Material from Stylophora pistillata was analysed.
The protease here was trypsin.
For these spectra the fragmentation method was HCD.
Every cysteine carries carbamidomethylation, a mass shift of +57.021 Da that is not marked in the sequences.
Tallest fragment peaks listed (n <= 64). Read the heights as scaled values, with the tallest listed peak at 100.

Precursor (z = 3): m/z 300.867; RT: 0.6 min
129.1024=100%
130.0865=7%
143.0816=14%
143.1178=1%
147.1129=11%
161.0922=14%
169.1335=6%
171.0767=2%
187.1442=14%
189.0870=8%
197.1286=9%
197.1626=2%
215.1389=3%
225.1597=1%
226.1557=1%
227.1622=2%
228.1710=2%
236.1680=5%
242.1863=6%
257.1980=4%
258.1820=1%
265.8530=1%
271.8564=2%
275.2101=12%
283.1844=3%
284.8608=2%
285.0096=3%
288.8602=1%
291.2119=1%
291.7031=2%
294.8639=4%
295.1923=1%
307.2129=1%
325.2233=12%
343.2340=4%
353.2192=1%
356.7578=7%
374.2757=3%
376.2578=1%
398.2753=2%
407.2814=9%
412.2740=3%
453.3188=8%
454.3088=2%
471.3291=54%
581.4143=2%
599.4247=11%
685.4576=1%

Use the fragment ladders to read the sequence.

The precursor's neutral mass is 899.579 Da, given m/z 300.867 and charge 3+.

y ladder as read from the C-terminus, with water plus a proton (19.018) as the base:
y1 147.1129: +128.0951 = K
y2 275.2101: +128.0972 = K
y3 374.2757: +99.0656 = V
y4 471.3291: +97.0534 = P
y5 599.4247: +128.0956 = K
Step from the last y ion to MH+: 301.16 = an unresolved gap

Putting the steps together: [gap 301.16]KPVKK. This is not a full sequence.

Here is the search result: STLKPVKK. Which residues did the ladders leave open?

301.16 Da is STL, whose residues add up to 301.164.
Peptide mass: 899.580 Da (calculated).

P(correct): 99%
Fragment assignments:
| m/z | ion |
|---|---|
| 129.10 | y1-H2O |
| 130.09 | y1-NH3 |
| 147.11 | y1 |
| 161.09 | a2 |
| 169.13 | internal-PV-CO |
| 171.08 | b2-H2O |
| 187.14 | internal-TL-CO |
| 189.09 | b2 |
| 197.13 | internal-PV |
| 215.14 | internal-TL |
| 226.16 | internal-KP |
| 228.17 | internal-VK |
| 236.17 | y4²⁺ |
| 242.19 | internal-LK |
| 257.20 | y2-H2O |
| 258.18 | y2-NH3 |
| 271.86 | y7³⁺ |
| 275.21 | y2 |
| 291.70 | y5-NH3²⁺ |
| 294.86 | parent-H2O³⁺ |
| 295.19 | parent-NH3³⁺ |
| 325.22 | internal-KPV |
| 343.23 | internal-TLK |
| 356.76 | y6²⁺ |
| 374.28 | y3 |
| 398.28 | y7-H2O²⁺ |
| 407.28 | y7²⁺ |
| 453.32 | y4-H2O |
| 471.33 | y4 |
| 599.42 | y5 |